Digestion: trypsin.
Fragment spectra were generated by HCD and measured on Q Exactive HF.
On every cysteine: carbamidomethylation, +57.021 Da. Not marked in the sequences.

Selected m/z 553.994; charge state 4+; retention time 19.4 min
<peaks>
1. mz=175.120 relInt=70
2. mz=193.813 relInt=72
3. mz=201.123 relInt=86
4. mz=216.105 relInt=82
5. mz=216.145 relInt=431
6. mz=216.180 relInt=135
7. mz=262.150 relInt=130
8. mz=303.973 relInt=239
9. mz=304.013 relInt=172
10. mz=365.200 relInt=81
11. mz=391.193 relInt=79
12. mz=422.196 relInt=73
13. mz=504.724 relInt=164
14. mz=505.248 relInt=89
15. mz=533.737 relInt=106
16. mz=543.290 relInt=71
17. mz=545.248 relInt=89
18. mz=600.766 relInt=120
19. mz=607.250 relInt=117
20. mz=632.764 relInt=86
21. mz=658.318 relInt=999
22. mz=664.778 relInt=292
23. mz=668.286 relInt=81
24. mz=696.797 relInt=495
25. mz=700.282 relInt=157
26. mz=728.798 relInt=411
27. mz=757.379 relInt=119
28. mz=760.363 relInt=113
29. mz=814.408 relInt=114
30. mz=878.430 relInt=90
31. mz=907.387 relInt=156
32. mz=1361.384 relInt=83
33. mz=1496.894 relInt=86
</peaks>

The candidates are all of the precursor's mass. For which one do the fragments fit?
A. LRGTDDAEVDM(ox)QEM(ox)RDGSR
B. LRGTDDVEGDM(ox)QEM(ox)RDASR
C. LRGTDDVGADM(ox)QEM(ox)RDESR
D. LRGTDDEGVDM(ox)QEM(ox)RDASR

The answer is C. Matching b and y ions: 4 for A, 7 for B, 11 for C and 5 for D.

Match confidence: 0.99
Peak labels: 175.12 = y1+, 262.15 = y2+, 391.19 = y3+, 533.74 = y8++, 607.25 = y9++, 700.28 = y11++, 728.80 = y12++, 543.29 = b5+, 658.32 = b6+, 757.38 = b7+, 814.41 = b8+, 668.29 = y11-CH4SO++, 696.80 = y12-CH4SO++